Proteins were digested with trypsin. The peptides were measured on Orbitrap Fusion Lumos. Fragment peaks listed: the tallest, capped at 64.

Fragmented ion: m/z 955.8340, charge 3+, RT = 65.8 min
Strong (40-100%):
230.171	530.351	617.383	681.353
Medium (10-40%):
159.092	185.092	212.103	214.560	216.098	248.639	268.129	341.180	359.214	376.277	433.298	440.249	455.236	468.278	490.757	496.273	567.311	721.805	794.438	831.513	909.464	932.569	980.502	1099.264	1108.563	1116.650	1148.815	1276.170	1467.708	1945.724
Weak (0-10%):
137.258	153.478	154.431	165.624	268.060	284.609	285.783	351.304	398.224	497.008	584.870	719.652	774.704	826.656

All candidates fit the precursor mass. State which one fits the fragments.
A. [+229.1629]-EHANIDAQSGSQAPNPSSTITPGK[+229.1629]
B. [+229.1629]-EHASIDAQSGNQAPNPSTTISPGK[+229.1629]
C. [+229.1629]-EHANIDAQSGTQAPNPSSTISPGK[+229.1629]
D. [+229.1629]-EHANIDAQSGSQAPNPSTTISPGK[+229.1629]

[+229.1629]-EHANIDAQSGSQAPNPSTTISPGK[+229.1629], candidate D. Count of matched b and y ions: 18 for A, 12 for B, 17 for C and 20 for D.

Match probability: 99%
Fragment annotation: internal-PS (185.092), internal-PN (212.103), internal-QS (216.098), intact tag (230.171), b(2)^2+ (248.639), b(4)^2+ (341.180), b(1) (359.214), y(1) (376.277), y(2) (433.298), b(6)^2+ (455.236), a(2) (468.278), b(7)^2+ (490.757), b(2) (496.273), y(3) (530.351), b(3) (567.311), y(4) (617.383), b(4) (681.353), b(5) (794.438), y(6) (831.513), b(6) (909.464), y(7) (932.569), b(7) (980.502), b(8) (1108.563), y(9) (1116.650), b(12) (1467.708)